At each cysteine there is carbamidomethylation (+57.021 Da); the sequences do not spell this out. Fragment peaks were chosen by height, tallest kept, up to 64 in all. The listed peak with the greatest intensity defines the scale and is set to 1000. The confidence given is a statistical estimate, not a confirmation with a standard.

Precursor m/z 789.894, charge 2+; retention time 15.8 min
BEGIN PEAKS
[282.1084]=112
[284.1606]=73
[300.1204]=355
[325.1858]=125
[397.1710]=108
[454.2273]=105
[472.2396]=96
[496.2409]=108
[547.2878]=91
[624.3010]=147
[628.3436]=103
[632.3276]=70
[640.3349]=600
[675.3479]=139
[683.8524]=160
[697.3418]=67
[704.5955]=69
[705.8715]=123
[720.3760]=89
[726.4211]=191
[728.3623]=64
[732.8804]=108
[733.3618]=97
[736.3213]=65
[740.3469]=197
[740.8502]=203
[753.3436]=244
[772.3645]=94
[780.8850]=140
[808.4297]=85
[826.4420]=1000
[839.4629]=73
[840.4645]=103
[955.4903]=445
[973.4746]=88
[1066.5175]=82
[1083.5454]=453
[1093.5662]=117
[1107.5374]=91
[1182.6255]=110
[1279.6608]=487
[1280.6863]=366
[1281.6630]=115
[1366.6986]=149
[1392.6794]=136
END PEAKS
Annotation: y5 (472.2396); y6 +R (628.3436); y8 +PT (826.4420); y9 +E (955.4903); y10 +Q (1083.5454); y11 +V (1182.6255); y12 +P (1279.6608); y12^2 (640.3349); y13 +S (1366.6986); y13^2 (683.8524); b3 +DPS (300.1204); b4 +P (397.1710); b5 +V (496.2409); b6 +Q (624.3010); b7 +E (753.3436); b10 +PTR (1107.5374); b13 +PST (1392.6794); y5-18 (454.2273); y8-18 (808.4297); y10-17 (1066.5175); y13-17^2 (675.3479); b3-18 (282.1084); b7-17 (736.3213); prec-18^2 (780.8850); int(SPV) (284.1606); int(PVQ) (325.1858)
Match: DPSPVQEPTRPSTPA
Estimated confidence: 99%
Modified residues: none | Share of listed intensity explained: 71% | Bonds covered: 9 of 14 | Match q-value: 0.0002 | Neutral mass: 1577.773 Da | Specificity: one end was not made by the enzyme | Residues the ladder does not order: D1-P2, P8-T9, P11-T13, P14-A15

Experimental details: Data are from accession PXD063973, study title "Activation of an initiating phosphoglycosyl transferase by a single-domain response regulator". This one is from Myxococcus xanthus DK 1622. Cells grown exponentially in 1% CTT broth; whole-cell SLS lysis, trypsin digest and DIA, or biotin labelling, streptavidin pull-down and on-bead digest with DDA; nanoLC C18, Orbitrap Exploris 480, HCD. The peptides come from proteins digested with trypsin. Precursors were fragmented using HCD; instrument: Orbitrap Exploris 480.